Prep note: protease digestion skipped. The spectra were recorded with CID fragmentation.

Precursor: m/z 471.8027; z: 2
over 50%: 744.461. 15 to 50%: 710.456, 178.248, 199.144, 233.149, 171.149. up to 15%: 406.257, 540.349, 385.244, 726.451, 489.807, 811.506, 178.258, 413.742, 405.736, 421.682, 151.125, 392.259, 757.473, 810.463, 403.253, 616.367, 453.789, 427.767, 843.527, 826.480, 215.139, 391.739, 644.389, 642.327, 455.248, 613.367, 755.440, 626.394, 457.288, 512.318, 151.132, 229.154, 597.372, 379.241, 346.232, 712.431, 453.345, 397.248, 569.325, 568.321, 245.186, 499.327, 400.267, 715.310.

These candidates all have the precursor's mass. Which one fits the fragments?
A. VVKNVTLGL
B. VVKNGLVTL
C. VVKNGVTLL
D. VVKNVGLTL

Which one? D, VVKNVGLTL. Totals of matched b and y ions: 8 for A, 8 for B, 9 for C and 12 for D.

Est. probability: 0.99
What each peak is: [(233.15, "y2"), (346.23, "y3"), (403.25, "y4"), (616.37, "y6"), (744.46, "y7"), (843.53, "y8"), (199.14, "b2"), (540.35, "b5"), (597.37, "b6"), (710.46, "b7"), (811.51, "b8"), (406.26, "b8^2"), (215.14, "y2-18"), (385.24, "y4-18"), (726.45, "y7-18"), (397.25, "b8-18^2"), (171.15, "a2")]